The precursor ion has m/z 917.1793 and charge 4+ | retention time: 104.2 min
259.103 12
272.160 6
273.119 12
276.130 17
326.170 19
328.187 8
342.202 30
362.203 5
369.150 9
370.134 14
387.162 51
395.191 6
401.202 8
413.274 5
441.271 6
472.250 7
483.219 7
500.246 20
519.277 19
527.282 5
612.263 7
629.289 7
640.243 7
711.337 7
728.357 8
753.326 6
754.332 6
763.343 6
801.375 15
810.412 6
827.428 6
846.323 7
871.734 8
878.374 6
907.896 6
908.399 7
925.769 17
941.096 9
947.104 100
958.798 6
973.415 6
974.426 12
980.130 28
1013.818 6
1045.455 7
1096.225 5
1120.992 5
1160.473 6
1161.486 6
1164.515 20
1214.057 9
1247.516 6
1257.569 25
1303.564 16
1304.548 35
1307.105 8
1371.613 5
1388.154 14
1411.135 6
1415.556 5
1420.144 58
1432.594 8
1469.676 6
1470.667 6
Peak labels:
* 519.277 = y5
* 763.343 = y7 +ED
* 878.374 = y8 +D
* 1120.992 = y21++
* 1164.515 = y22++ +S
* 1214.057 = y23++ +V
* 1257.569 = y24++ +S
* 1307.105 = y25++ +V
* 871.734 = y25+++
* 1371.613 = y26++ +E
* 1420.144 = y27++ +P
* 947.104 = y27+++
* 1469.676 = y28++ +V
* 980.130 = y28+++
* 259.103 = b3 +NSG
* 387.162 = b4 +Q
* 500.246 = b5 +I
* 629.289 = b6 +E
* 728.357 = b7 +V
* 827.428 = b8 +V
* 1411.135 = y27-H2O++
* 369.150 = b4-H2O
* 370.134 = b4-NH3
* 483.219 = b5-NH3
* 612.263 = b6-NH3
* 711.337 = b7-NH3
* 810.412 = b8-NH3
* 472.250 = a5
* 273.119 = internal SGQ
* 326.170 = internal VPE
* 328.187 = internal EVV
* 342.202 = internal IEV
* 441.271 = internal IEVV
First choice: NSGQIEVVPEVSVSSSHSSVSSCLEMKDEDGLDSK
Estimated confidence: 90%
Molecular formula: C149H245N41O62S2 | Precursor mass error: +4.4 ppm | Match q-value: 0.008 | Observed mass: 3664.688 Da

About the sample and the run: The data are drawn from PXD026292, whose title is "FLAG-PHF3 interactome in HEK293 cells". Species of origin: Homo sapiens. The sample: strain: HEK293T; material: cells (anti-FLAG immunoprecipitate); time: 48 h after transfection. Digestion enzyme: trypsin. How were the spectra acquired? On Q Exactive, using HCD.